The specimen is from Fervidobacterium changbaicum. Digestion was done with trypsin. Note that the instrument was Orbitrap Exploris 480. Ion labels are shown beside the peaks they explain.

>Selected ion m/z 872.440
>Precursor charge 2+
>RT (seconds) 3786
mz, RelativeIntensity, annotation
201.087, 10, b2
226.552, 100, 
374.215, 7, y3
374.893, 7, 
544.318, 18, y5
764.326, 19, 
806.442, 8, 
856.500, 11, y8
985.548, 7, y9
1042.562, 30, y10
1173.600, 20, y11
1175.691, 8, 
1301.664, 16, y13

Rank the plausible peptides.
AEIEGAMGEAQIGLQAR
Probability: 0.99
Other possibilities: -

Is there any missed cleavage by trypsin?
Missed sites: 0.